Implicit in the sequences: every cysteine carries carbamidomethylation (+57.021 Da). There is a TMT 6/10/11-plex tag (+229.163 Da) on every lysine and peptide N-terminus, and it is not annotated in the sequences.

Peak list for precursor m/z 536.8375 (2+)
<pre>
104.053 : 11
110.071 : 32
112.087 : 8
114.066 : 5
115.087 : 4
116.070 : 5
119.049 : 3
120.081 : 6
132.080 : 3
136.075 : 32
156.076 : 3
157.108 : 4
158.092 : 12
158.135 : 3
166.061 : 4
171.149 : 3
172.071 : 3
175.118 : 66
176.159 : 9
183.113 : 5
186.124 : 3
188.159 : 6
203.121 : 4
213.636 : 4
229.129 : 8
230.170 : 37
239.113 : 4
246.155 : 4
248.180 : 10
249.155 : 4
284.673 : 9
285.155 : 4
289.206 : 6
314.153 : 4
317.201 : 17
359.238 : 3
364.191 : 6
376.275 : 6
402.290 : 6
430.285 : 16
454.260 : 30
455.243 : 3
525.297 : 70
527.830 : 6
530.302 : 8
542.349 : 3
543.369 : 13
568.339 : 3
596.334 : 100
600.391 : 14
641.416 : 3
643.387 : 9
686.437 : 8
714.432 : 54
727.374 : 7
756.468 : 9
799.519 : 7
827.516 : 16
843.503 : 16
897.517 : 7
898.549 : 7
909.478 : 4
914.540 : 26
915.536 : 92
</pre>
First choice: SLLGNLAR - 99%
Mods: only the fixed ones; Elemental formula: C44[13C]4H86N13[15N]O13; Calculated monoisotopic mass: 1071.6603 Da; Precursor mass error: +0.1 ppm; Cleavages seen: 7 of 7; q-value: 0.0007; Protein: WW domain-containing protein (NEMVEDRAFT_v1g246059, A7SLN5); Position in protein: 264-271; Observed mass: 1071.660 Da; Residues whose order the peaks leave open: none
Labelled peaks:
112.087 → imm R-NH3
157.108 → y1-H2O
158.092 → y1-NH3
175.118 → y1
229.129 → y2-NH3
230.170 → tag ion
246.155 → y2
285.155 → internal-LGN
289.206 → a1
317.201 → b1
359.238 → y3
402.290 → a2
430.285 → b2
527.830 → p-H2O^2
530.302 → y5
543.369 → b3
600.391 → b4
643.387 → y6
686.437 → a5
714.432 → b5
756.468 → y7
799.519 → a6
827.516 → b6
898.549 → b7

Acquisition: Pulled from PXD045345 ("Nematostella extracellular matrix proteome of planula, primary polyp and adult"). This sample is of Nematostella vectensis origin. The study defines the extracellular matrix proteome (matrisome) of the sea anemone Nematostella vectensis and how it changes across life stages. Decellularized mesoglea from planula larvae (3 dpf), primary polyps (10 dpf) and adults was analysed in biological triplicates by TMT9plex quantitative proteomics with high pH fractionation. Sample details: material: decellularized mesoglea (extracellular matrix). Cleavage enzyme: trypsin. Acquisition instrument: Q Exactive.